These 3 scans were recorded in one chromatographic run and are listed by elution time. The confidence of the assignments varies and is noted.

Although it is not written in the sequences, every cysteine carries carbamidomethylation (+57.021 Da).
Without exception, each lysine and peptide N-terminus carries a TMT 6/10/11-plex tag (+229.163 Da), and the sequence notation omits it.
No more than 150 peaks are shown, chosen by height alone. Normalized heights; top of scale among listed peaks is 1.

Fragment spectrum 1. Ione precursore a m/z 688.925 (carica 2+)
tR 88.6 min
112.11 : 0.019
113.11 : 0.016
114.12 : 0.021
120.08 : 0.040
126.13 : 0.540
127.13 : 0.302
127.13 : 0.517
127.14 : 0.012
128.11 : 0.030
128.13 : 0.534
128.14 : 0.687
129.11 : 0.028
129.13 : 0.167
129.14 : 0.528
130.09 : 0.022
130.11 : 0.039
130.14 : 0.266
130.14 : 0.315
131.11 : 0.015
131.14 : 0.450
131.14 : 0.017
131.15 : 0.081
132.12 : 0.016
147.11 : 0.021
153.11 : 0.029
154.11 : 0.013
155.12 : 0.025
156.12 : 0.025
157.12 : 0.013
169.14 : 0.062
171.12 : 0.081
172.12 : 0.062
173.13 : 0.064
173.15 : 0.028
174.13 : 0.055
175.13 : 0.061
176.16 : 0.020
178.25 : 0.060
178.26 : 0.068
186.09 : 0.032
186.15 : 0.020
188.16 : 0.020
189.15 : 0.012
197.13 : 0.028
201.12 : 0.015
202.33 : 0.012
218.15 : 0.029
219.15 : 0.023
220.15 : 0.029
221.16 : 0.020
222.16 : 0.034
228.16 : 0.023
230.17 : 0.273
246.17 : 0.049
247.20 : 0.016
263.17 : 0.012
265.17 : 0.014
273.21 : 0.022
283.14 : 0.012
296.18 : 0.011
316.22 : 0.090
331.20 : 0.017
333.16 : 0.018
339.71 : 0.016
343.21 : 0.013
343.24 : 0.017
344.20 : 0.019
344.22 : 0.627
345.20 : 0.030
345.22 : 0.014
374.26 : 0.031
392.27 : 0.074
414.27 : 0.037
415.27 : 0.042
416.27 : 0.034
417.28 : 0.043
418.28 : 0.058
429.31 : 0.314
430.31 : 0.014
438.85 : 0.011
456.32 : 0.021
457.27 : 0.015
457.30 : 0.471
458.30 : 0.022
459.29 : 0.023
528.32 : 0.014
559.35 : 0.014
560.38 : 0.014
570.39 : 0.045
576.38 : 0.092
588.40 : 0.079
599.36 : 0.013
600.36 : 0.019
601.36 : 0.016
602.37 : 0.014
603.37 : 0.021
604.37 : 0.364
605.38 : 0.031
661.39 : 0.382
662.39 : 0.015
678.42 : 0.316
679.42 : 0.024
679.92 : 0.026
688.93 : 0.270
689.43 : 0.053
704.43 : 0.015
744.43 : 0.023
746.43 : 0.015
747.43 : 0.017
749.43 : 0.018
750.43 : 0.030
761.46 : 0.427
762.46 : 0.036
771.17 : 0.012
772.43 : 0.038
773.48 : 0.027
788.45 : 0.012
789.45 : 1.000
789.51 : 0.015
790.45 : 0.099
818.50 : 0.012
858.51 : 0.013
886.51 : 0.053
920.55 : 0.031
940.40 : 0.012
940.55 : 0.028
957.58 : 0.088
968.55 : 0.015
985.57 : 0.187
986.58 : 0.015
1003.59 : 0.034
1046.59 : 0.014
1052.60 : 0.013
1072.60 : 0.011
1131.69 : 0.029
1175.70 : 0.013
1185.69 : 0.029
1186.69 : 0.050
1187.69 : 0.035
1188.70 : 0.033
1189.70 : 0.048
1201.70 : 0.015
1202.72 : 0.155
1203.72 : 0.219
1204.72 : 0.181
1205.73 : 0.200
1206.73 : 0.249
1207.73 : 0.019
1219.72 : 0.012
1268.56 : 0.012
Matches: {"NIFGQP(ox)VK": "30%", "something else": "70%"}
Precursor neutral mass: 1375.835 Da
Peak identities: b(5) at 789.45 | reporter at 128.14 | b(1) at 344.22 | reporter at 126.13 | reporter at 128.13 | reporter at 129.14 | reporter at 127.13 | b(2) at 457.30 | reporter at 131.14 | a(5) at 761.46 | b(4) at 661.39 | b(3) at 604.37 | reporter at 130.14 | a(2) at 429.31 | reporter at 127.13 | intact tag at 230.17 | precursor²⁺ at 688.93 | reporter at 130.14 | reporter at 129.13 | b(5) 13C at 790.45 | a(3) at 576.38 | a(1) at 316.22 | reporter at 131.15 | y(3) at 588.40 | precursor²⁺ 13C at 689.43 | y(3)-H2O at 570.39 | imm(F) at 120.08 | b(5)-NH3 at 772.43 | a(5) 13C at 762.46 | int. GQ at 186.09 | b(3) 13C at 605.38 | y(6) at 920.55 | y(5) at 773.48 | precursor-H2O²⁺ at 679.92 | b(2) 13C at 458.30 | int. FGQ at 333.16 | reporter at 131.14 | b(4) 13C at 662.39 | a(2) 13C at 430.31 | b(1) 13C at 345.22 | reporter at 127.14

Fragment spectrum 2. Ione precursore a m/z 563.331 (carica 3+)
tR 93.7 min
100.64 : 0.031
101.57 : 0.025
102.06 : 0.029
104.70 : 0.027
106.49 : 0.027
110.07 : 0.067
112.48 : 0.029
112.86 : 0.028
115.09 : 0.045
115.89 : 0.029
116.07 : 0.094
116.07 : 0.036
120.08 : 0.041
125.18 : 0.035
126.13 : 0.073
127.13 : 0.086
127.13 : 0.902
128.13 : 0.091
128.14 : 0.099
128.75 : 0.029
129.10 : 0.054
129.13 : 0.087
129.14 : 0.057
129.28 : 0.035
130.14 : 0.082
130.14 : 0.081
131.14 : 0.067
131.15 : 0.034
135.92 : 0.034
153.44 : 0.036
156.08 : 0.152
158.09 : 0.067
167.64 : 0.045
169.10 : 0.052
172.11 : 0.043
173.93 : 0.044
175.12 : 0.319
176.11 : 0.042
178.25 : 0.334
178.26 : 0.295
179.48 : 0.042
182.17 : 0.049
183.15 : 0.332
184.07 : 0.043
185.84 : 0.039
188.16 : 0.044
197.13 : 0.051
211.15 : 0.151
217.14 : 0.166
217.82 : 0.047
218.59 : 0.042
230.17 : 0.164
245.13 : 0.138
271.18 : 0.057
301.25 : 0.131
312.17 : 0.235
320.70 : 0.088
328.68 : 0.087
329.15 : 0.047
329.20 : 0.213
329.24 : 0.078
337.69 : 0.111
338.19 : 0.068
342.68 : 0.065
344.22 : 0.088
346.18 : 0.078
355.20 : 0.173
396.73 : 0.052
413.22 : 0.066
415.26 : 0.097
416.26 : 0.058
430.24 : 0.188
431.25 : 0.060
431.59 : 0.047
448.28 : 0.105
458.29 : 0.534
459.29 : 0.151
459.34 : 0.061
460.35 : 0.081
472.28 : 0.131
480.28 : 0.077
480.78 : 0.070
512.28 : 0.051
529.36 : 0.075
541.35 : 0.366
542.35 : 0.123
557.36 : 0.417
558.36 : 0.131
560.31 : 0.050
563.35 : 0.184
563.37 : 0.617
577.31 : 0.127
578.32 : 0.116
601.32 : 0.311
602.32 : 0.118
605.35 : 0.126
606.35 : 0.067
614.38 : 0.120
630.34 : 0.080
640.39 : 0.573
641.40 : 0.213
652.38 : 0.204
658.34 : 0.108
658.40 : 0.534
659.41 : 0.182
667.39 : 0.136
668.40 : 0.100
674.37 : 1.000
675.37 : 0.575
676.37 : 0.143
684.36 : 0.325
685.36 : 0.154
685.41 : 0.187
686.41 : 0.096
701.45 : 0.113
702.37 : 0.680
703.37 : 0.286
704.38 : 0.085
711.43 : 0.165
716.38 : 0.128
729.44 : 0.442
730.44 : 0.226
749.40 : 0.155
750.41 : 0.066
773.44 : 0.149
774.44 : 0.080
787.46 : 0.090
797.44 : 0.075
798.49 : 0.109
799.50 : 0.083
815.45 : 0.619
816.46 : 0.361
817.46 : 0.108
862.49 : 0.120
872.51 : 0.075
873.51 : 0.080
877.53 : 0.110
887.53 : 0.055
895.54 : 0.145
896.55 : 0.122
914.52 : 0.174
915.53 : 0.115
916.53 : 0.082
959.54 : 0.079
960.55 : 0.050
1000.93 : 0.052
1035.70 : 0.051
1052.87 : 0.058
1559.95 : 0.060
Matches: {"VEVTAPLQGM(diox)ILR": "85%", "something else": "15%"}
Monoisotopic mass: 1686.9541 Da
Explained intensity: 32%
Cleavages seen: 8 of 12
Protein match: Ribosome hibernation promoting factor (hpf, B8FYZ1)
Precursor neutral mass: 1686.971 Da
Peak identities: reporter at 127.13 | b(4)-H2O at 640.39 | b(2) at 458.29 | b(4) at 658.40 | b(5) at 729.44 | b(3) at 557.36 | y(1) at 175.12 | b(5) 13C at 730.44 | b(4)-H2O 13C at 641.40 | b(4) 13C at 659.41 | b(5)-H2O at 711.43 | intact tag at 230.17 | y(6) at 749.40 | b(2) 13C at 459.29 | a(1) at 301.25 | b(3) 13C at 558.36 | y(7) at 862.49 | a(5) at 701.45 | reporter at 128.14 | reporter at 128.13 | reporter at 129.13 | reporter at 127.13 | reporter at 130.14 | reporter at 130.14 | y(8) at 959.54 | b(1) at 329.24 | y(8)²⁺ at 480.28 | a(3) at 529.36 | reporter at 126.13 | y(8)²⁺ 13C at 480.78 | y(1)-NH3 at 158.09 | reporter at 131.14 | y(6) 13C at 750.41 | reporter at 129.14 | y(2)-NH3 at 271.18 | y(8) 13C at 960.55 | reporter at 131.15 | imm(E) at 102.06

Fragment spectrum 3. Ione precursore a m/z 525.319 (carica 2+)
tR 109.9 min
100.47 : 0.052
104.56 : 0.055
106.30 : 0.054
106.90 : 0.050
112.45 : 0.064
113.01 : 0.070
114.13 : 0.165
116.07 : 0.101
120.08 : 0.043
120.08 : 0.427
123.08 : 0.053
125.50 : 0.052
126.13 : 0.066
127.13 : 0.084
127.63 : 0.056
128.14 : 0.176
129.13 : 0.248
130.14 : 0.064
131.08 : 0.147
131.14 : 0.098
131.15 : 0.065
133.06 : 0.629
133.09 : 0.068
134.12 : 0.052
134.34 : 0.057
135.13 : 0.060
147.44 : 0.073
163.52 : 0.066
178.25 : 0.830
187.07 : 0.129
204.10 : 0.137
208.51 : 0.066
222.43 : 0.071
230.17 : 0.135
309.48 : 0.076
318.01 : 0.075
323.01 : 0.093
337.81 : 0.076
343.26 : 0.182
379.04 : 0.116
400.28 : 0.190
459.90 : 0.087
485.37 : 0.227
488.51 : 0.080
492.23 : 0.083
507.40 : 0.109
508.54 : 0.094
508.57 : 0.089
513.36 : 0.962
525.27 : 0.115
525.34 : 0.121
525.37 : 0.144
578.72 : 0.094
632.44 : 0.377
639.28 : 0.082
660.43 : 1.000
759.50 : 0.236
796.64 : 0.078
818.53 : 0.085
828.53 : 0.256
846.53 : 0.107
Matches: {"LGLFVSAN": "99%"}
Monoisotopic mass: 1048.6120 Da
Explained intensity: 59%
Cleavages seen: 7 of 7
Protein match: Urocanate reductase (Dhaf_3960, B8FSI5)
Precursor neutral mass: 1048.623 Da
Peak identities: b(4) at 660.43 | b(3) at 513.36 | y(1) at 133.06 | imm(F) at 120.08 | a(4) at 632.44 | b(6)-H2O at 828.53 | reporter at 129.13 | b(5) at 759.50 | a(3) at 485.37 | b(2) at 400.28 | b(1) at 343.26 | reporter at 128.14 | y(2) at 204.10 | intact tag at 230.17 | y(2)-NH3 at 187.07 | b(6) at 846.53 | reporter at 131.14 | reporter at 127.13 | reporter at 126.13 | reporter at 131.15 | reporter at 130.14

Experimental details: The analysed material came from Desulfitobacterium hafniense DCB-2. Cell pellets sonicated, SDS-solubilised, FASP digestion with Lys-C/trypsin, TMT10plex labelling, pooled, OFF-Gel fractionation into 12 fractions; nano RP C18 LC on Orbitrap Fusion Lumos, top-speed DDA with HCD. The sample: strain: DCB-2; material: cells; extract: OFF-Gel peptide fraction; fraction: 08. The proteins underwent trypsin digestion. Fragmentation: HCD; instrument: Orbitrap Fusion Lumos.